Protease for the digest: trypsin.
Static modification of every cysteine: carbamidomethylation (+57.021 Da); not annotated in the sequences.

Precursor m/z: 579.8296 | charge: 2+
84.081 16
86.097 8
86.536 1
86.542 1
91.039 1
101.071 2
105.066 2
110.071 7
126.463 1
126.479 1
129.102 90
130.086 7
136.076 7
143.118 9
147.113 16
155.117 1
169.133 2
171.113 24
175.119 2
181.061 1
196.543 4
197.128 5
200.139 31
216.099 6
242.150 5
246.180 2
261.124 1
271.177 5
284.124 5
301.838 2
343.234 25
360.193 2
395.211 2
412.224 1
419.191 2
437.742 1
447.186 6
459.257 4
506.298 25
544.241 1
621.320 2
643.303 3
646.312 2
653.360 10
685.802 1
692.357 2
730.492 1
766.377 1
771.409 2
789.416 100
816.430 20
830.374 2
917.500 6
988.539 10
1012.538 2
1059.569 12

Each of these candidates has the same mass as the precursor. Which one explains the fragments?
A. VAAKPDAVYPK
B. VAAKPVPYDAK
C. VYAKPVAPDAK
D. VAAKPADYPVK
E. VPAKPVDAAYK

D, sequence VAAKPADYPVK.

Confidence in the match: 0.99
Peak labels: 84.081 Imm-K-17; 129.102 y1-18; 130.086 y1-17; 136.076 Imm-Y; 143.118 a2; 147.113 y1; 169.133 int. PV-28; 171.113 b2; 197.128 int. PV; 200.139 int. AK; 242.150 b3; 246.180 y2; 261.124 int. YP; 271.177 int. AAK; 284.124 int. PAD; 343.234 y3; 360.193 int. YPV; 395.211 y7^2; 447.186 int. PADY; 459.257 y8^2; 506.298 y4; 544.241 int. PADYP; 621.320 y5; 643.303 int. PADYPV; 653.360 b7; 692.357 y6; 771.409 y7-18; 789.416 y7; 816.430 b8; 917.500 y8; 988.539 y9; 1012.538 b10; 1059.569 y10